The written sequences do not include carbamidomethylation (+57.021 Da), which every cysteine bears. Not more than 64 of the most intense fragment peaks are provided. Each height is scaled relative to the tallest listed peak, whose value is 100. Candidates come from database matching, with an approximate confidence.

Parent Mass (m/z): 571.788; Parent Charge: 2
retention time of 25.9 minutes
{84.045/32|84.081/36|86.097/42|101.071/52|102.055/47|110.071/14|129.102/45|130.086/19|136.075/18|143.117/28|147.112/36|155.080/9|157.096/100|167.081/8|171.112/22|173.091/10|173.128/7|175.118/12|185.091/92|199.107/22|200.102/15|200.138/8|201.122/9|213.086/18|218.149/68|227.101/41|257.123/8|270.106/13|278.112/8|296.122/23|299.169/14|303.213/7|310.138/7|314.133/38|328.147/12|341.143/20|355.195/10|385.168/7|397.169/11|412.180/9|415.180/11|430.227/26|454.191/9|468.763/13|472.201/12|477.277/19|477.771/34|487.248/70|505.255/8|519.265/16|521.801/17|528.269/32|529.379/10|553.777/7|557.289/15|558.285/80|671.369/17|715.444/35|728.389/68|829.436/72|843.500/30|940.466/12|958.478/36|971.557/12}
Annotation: 147.112 -> y1, 218.149 -> y2, 430.227 -> y4, 487.248 -> y5, 558.285 -> y6, 671.369 -> y7, 728.389 -> y8, 829.436 -> y9, 958.478 -> y10, 528.269 -> y11 2+, 185.091 -> b2, 314.133 -> b3, 415.180 -> b4, 472.201 -> b5, 129.102 -> y1-H2O, 130.086 -> y1-NH3, 200.138 -> y2-H2O, 201.122 -> y2-NH3, 940.466 -> y10-H2O, 519.265 -> y11-H2O 2+, 167.081 -> b2-H2O, 296.122 -> b3-H2O, 397.169 -> b4-H2O, 454.191 -> b5-H2O, 157.096 -> a2, 155.080 -> internal GP, 199.107 -> internal PE-CO, 213.086 -> internal PD, 227.101 -> internal PE, 270.106 -> internal GPD, 310.138 -> internal PET-H2O, 328.147 -> internal PET, 341.143 -> internal AGPD, 385.168 -> internal PETG, 84.045 -> imm E-H2O, 84.081 -> imm K-NH3, 86.097 -> imm L/I, 102.055 -> imm E
Possible identities:
1. SPETGIAGPDAK - 99%
Mods: none
Monoisotopic mass: 1141.5615 Da
From protein: AHNAK nucleoprotein (AHNAK, A0A671VWS5)
Residues: 905-916
Organism: Sparus aurata
Observed mass: 1141.561 Da
Residues whose order the peaks leave open: P9-D10
Probable co-eluting peptide: VAQQGELLRK/2 at m/z 571.34, with 171.112 -> b2, 299.169 -> b3, 303.213 -> y2, 529.379 -> y4, 715.444 -> y6, 843.500 -> y7, 971.557 -> y8

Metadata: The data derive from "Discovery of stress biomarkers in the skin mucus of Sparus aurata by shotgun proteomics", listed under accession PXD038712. The origin of the sample is Sparus aurata. Cleaved with trypsin. Measured on Q Exactive.